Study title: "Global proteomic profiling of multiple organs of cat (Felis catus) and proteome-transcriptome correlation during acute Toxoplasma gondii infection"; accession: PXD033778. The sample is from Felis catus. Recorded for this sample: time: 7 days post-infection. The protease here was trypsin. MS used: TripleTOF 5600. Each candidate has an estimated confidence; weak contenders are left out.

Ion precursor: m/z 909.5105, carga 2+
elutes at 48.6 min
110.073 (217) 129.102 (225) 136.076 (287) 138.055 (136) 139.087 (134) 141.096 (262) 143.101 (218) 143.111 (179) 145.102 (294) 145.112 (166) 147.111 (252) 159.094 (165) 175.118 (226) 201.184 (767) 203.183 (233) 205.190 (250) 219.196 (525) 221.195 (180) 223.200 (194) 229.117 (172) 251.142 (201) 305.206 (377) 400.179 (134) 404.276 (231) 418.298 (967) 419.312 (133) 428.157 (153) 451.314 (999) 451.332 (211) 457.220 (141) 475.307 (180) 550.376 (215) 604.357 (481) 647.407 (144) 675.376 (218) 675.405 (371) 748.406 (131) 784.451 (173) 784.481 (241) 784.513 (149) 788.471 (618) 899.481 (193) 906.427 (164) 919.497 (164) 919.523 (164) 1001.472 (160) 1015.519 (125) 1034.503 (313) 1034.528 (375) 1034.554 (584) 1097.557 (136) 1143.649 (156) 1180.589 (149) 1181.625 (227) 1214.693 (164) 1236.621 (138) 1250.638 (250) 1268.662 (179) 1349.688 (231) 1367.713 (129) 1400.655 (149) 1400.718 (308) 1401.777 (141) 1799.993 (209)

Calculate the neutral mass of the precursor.
It is 1817.006 Da, since (m/z − 1.00728) × 2 gives that value.

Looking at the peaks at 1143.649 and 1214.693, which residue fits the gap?
Gap of 71.044 observed, consistent with residue mass 71.037 for alanine (A).

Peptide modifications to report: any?
Yes. Modification list: an iTRAQ 8-plex tag on the N-terminus and an iTRAQ 8-plex tag on K11.

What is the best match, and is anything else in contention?
[iTRAQ8plex]-LGEALMDFSVK[iTRAQ8plex] (prob. 99%)

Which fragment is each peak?
451.314,y1
418.298,b1
788.471,b5
1034.554,b7
604.357,b3
675.405,b4
1400.718,y10
1250.638,b9-H2O
784.481,y4
1349.688,b10-H2O
1181.625,b8
550.376,y2
1268.662,b9
919.523,b6
1214.693,y8
1143.649,y7
647.407,a4
1367.713,b10

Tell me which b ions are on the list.
b1, b3, b4, b5, b6, b7, b8, b9 and b10.

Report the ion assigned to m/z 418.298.
Peak m/z 418.298 -> b1: the first residue (L), charge 1+.

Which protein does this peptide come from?
Serpin domain-containing protein (SERPING1, A0ABI7Y7Z6), residues 154 to 164.

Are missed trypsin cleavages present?
Missed sites: 0.